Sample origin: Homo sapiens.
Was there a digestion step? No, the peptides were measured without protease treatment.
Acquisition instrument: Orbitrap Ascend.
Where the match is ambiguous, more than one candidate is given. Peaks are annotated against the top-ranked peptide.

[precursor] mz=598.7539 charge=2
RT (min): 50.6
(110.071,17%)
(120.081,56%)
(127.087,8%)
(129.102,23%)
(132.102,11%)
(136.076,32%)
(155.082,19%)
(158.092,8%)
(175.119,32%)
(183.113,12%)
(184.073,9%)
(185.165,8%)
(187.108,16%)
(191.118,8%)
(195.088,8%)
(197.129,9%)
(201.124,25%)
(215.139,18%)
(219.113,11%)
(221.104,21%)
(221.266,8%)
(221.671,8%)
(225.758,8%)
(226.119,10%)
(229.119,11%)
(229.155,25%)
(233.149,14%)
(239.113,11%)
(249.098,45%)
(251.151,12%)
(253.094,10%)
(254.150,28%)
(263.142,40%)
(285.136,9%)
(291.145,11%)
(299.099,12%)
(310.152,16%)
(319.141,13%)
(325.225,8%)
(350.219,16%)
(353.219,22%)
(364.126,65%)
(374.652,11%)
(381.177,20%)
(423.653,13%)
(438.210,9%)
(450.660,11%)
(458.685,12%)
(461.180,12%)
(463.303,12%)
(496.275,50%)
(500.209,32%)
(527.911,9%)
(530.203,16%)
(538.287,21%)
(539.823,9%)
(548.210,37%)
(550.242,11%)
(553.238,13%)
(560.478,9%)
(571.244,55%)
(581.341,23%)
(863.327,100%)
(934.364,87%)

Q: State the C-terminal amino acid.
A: That is leucine or isoleucine (L/I).

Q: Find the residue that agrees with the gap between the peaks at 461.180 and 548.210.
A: The observed gap, 87.030, agrees with the residue mass of serine (S), 87.032.

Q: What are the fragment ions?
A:
y(1): 132.102
y(2): 263.142
b(2): 249.098
b(3): 364.126
b(4): 461.180
b(5): 548.210
b(8): 863.327
b(9): 934.364
b(5)-H2O: 530.203
b(8)-NH3^2: 423.653
b(9)-H2O^2: 458.685
a(2): 221.104
int(PSSNN): 500.209
int(PSSNNA): 571.244
immonium H: 110.071

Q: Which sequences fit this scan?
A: [-17.0265]-QHDPSSNNAML
Reliability: 99%
Other contenders: none

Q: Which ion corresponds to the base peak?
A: m/z 863.327 is identified as b(8), representing the first 8 residues (QHDPSSNN), charge 1+.

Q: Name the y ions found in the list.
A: y1 and y2.